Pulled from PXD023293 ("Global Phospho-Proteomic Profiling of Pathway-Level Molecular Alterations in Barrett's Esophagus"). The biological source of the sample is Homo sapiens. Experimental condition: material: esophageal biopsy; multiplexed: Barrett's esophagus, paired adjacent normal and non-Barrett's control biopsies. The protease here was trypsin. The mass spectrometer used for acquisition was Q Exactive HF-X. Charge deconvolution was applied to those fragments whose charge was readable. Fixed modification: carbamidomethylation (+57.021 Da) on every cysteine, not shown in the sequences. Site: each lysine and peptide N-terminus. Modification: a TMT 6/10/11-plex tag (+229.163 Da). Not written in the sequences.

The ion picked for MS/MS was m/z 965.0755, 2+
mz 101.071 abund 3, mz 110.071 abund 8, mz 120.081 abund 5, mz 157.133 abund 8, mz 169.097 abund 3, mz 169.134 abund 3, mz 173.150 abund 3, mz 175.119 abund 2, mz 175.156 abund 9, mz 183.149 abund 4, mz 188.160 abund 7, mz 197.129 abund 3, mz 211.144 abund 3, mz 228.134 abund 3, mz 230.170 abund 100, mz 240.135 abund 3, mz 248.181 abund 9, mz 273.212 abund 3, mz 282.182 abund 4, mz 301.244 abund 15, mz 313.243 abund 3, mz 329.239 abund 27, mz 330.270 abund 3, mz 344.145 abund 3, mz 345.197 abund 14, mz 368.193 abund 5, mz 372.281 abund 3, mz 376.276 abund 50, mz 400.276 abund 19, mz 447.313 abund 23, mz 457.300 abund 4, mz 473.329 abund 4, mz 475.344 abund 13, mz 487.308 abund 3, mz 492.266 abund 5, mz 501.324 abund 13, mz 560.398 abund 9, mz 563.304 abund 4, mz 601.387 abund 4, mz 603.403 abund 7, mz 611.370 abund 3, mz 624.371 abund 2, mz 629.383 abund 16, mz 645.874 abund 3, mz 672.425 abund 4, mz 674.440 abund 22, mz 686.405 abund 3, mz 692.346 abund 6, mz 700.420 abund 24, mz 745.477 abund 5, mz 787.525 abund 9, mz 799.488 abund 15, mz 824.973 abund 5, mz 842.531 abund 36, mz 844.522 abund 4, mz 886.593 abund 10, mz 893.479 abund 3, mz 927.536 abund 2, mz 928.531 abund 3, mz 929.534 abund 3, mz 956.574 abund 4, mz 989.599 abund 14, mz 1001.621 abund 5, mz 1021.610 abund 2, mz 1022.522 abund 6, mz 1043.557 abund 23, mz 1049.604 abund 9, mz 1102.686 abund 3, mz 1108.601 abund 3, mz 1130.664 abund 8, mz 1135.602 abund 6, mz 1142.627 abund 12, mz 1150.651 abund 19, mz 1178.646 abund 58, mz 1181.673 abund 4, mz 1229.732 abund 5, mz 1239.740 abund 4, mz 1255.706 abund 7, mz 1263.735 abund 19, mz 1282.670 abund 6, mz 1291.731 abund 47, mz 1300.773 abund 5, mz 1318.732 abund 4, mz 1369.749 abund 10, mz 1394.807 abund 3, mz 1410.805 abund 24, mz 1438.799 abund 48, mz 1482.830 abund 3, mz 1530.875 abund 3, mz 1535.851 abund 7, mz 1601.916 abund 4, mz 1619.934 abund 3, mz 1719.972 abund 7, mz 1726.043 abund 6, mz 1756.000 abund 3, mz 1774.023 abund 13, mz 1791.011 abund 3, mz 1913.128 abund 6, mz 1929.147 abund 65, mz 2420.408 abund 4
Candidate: VATQAVEDVLNIAK
Confidence: 0.99
Could also be: none
Elemental formula: C80[13C]8H151N19[15N]2O26; Precursor mass error: +0.8 ppm; Explained intensity: 52%; Backbone bonds with an ion: 13 of 13; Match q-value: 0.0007; Protein match: NAD kinase 2, mitochondrial (NADK2, Q4G0N4); Protein's organism: Homo sapiens
Peak annotations: 230.170 [intact tag]; 1929.147 [p]; 376.276 [y1]; 329.239 [b1]; 700.420 [b5]; 1410.805 [y11-18]; 1043.557 [b8]; 447.313 [y2]; 674.440 [y4]; 400.276 [b2]; 629.383 [b4]; 301.244 [a1]; 799.488 [b6]; 501.324 [b3]; 1142.627 [b9]; 1369.749 [b11]; 886.593 [y6]; 560.398 [y3]; 787.525 [y5]; 1130.664 [y8]; 1255.706 [b10]; 1535.851 [b13-18]; 1229.732 [y9]; 1001.621 [y7]; 1300.773 [y10]; 473.329 [a3]; 672.425 [a5]; 601.387 [a4]; 1482.830 [b12]; 929.534 [b7 iso1]; 101.071 [imm. Q]; 928.531 [b7]; 611.370 [b4-18]; 344.145 [int(VED)]; 372.281 [a2]